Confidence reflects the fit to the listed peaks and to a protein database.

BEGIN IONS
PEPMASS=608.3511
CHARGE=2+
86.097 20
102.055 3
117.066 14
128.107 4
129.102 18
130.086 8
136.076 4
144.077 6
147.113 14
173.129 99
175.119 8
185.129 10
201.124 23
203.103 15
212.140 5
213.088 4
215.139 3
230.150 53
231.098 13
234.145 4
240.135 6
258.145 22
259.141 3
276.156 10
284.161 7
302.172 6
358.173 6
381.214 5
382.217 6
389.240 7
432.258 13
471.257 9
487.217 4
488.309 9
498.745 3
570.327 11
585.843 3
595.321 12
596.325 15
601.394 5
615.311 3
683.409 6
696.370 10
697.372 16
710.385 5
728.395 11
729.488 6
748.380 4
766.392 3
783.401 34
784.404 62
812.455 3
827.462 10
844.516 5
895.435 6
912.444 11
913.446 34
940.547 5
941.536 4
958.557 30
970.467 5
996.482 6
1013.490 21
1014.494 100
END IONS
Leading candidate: EKELN[+0.9840]LVLEK [90%]
Modifications: deamidation on N5 | Molecular formula: C54H94N12O19 | Mass error: +9.7 ppm | Explained intensity: 28% | Bonds covered: 6 of 9 | Measured neutral mass: 1214.688 Da | Residues whose order the peaks leave open: E1-K2, E3-N5
Ion assignments:
- a2, 230.15
- y8, 958.56
- b2, 258.15
- immonium L/I, 86.10
- y1-H2O, 129.10
- y1, 147.11
- b6, 728.40
- y2, 276.16
- b7, 827.46
- y4, 488.31
- y8-NH3^2, 471.26
- y1-NH3, 130.09
- y3, 389.24
- b2-H2O, 240.14
- b8, 940.55
- b6-H2O, 710.39
- y5, 601.39
- b8 M+1, 941.54
- a1, 102.06

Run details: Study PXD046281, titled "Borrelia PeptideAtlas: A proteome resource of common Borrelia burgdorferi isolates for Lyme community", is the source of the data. Taxonomy: Borreliella burgdorferi. Sample conditions: run type: fraction series; strain: B31-5A4; extract: total proteome, high pH reversed-phase fractionation; fraction: fraction 11.